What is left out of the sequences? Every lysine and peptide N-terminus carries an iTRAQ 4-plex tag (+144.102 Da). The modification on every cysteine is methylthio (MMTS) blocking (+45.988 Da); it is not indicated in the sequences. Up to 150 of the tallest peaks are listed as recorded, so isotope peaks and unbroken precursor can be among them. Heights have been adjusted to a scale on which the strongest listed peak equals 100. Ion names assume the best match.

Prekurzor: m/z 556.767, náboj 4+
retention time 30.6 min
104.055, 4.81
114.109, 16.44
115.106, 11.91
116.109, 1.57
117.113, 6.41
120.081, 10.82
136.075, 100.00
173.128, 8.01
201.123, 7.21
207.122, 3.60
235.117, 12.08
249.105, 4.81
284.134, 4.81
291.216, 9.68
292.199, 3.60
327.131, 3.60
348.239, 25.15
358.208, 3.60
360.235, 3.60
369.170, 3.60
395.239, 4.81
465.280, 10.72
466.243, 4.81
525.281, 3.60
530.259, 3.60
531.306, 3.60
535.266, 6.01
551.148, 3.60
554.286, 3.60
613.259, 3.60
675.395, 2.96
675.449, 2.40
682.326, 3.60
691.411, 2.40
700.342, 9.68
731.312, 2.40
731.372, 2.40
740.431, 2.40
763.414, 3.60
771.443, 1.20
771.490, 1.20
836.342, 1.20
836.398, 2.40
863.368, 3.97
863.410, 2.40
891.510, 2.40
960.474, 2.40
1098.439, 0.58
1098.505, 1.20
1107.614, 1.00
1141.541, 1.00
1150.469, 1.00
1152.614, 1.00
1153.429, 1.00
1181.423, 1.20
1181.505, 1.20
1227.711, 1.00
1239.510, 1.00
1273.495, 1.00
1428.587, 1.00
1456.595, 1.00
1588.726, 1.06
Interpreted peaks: y1 = 291.22 | y2 = 348.24 | y7 = 763.41 | y14++ = 836.40 | b3 = 466.24 | b5 = 700.34 | b6 = 863.41 | b11++ = 731.31 | b4-H2O = 535.27 | b5-H2O = 682.33 | imm(M) = 104.06 | imm(F) = 120.08 | imm(Y) = 136.08 | reporter ion = 114.11 | reporter ion = 115.11 | reporter ion = 116.11 | reporter ion = 117.11
Best match: GTYSFYCSPHQGAGMVGK
Estimated probability: 0.90
Runners-up: none found
Modifications: only the fixed ones
Calculated monoisotopic mass: 2223.0155 Da
Matched intensity: 62%
Backbone bonds with an ion: 7 of 17
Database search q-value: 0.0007
Stretches of unproven order: G1-Y3, C7-Q11, G12-V16

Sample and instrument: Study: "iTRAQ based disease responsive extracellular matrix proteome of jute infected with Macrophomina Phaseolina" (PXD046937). Source species: Corchorus olitorius. Sample details: run type: fraction series; material: seedling extracellular matrix; extract: CaCl2-extracted cell wall proteins; itraq mix: uninfected control (114), Macrophomina phaseolina infected 24 h (115), 48 h (116), 96 h (117); fraction: SCX fraction 4. The proteins had been digested by trypsin. The mass spectrometer used for acquisition was TripleTOF 6600.